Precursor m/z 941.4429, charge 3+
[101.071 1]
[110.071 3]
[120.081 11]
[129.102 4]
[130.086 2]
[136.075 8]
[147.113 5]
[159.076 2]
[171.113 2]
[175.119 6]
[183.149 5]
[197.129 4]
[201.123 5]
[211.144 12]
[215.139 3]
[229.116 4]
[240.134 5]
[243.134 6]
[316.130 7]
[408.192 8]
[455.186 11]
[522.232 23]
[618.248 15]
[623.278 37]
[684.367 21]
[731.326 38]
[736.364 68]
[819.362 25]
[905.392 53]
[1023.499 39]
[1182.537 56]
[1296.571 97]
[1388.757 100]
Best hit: DTTHYISSYIDFLENSSIITNTC(cam)K [strong]
PTMs: carbamidomethylation on C23
Precursor mass error: -1.7 ppm
Bonds covered: 11 of 23
Source protein: Uncharacterized protein (PPAR00522_LOCUS17158, A0A7S0YRN9)
Measured neutral mass: 2821.307 Da
Residues whose order the peaks leave open: D1-H4, Y9-D11, F12-N15, S16-I18, T22-C23
Fragment assignments:
| m/z | ion |
|---|---|
| 110.071 | imm(H) |
| 120.081 | imm(F) |
| 129.102 | y1-H2O |
| 130.086 | y1-NH3 |
| 136.075 | imm(Y) |
| 147.113 | y1 |
| 197.129 | internal IT-H2O |
| 201.123 | internal IS |
| 215.139 | internal IT |
| 229.116 | internal ID |
| 243.134 | internal LE |
| 408.192 | y3 |
| 455.186 | b4 |
| 522.232 | y4 |
| 618.248 | b5 |
| 623.278 | y5 |
| 731.326 | b6 |
| 736.364 | y6 |
| 905.392 | b8 |
| 1023.499 | y9 |
| 1296.571 | b11 |

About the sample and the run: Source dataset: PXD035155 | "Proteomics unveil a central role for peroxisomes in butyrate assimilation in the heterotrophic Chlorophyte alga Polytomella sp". The sample analysed here came from Polytomella sp. SAG 198.80. Recorded for this sample: strain: SAG 198.80; material: cells; medium: HAP medium with acetate (1 gC/L); time: exponential growth phase. Cleavage enzyme: trypsin. The instrument in this experiment was Q Exactive HF.